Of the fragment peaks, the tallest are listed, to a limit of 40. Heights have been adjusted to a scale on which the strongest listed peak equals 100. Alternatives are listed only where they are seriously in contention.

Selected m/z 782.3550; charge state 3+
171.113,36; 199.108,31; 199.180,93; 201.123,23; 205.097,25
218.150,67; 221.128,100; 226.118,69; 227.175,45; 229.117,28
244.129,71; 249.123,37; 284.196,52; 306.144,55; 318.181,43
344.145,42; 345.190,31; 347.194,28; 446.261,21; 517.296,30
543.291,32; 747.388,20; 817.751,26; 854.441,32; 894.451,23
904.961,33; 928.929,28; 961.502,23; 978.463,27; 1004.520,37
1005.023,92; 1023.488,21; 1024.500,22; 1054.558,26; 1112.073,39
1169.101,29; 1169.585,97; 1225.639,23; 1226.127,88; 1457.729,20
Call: M(ox)NQVEDEVFEEFCREIGVR (60%)
Observed mass: 2344.043 Da
Assigned peaks:
y(15)++	928.929
y(8)-H2O	961.502
y(16)++	978.463

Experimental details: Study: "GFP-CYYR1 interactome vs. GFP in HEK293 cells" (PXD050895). Organism of origin: Homo sapiens. Conditions of this sample: strain: HEK293; material: cell lysate; extract: GFP-Trap affinity pull-down. The digest was prepared with trypsin. Data were collected with HCD fragmentation on Q Exactive HF-X.